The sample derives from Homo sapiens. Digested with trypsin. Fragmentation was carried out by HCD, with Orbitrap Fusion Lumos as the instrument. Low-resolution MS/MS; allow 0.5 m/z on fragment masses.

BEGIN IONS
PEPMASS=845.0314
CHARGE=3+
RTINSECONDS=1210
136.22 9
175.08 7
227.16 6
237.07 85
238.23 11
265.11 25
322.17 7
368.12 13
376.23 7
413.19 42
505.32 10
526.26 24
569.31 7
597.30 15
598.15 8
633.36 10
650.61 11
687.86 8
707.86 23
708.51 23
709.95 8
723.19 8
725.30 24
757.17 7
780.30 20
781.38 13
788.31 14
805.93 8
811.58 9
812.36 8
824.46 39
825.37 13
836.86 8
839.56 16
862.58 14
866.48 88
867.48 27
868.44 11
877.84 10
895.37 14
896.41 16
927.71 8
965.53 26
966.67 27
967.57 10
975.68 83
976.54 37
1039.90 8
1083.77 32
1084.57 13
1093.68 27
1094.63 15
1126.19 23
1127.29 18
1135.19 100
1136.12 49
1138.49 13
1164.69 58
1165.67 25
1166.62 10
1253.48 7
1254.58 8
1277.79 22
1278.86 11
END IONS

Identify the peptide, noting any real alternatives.
TYCSEPEKVDKDNEDFQESNR, probability 99%

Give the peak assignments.
136.22	Y immonium
175.08	y1
237.07	a2
265.11	b2
368.12	b3
376.23	y3
505.32	y4
633.36	y5
757.17	y19(3+)
780.30	y6
781.38	y6 13C
862.58	y14(2+)
877.84	b15(2+)
895.37	y7
966.67	y16-18(2+)
975.68	y16(2+)
1039.90	y17(2+)
1083.77	y18(2+)
1126.19	y19-18(2+)
1135.19	y19(2+)
1138.49	y9
1253.48	y10

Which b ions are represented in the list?
b2, b3 and b15.

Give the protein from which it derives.
Ceruloplasmin (CP, P00450), residues 238 to 258.